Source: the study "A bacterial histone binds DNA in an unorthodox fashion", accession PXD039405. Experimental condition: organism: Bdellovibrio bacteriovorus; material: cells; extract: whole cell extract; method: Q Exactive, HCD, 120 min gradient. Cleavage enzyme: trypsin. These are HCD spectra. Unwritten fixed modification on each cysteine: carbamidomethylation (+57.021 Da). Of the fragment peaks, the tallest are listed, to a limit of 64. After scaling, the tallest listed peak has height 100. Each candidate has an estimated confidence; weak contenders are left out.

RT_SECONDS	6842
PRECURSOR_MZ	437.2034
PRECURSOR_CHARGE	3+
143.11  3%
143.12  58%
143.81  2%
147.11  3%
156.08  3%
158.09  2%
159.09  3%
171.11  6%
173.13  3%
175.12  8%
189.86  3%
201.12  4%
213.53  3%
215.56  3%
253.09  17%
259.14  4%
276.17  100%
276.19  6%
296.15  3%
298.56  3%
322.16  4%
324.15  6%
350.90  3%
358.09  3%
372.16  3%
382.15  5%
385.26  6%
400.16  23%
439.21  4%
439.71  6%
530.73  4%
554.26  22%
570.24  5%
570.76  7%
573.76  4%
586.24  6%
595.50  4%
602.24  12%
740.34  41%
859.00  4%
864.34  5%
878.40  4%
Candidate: GLFDHWYDTR, high, 99%
Modified residues: none; Elemental formula: C61H80N16O17; Theoretical neutral mass: 1308.5887 Da; Bonds covered: 6 of 9; Protein match: Alginate export domain-containing protein (B9G79_02685, A0A1Z3N565); Protein positions: 154-163; Precursor neutral mass: 1308.588 Da; Stretches of unproven order: G1-L2, F3-D4, Y7-D8
Ion assignments:
m/z 143.12: a2+
m/z 158.09: y1-NH3+
m/z 159.09: immonium W
m/z 171.11: b2+
m/z 175.12: y1+
m/z 253.09: internal DH
m/z 259.14: y2-NH3+
m/z 276.17: y2+
m/z 296.15: internal HW-CO
m/z 324.15: internal HW
m/z 400.16: internal FDH
m/z 439.21: y6++
m/z 554.26: y4+
m/z 570.24: y8++
m/z 586.24: internal FDHW
m/z 602.24: internal DHWY
m/z 740.34: y5+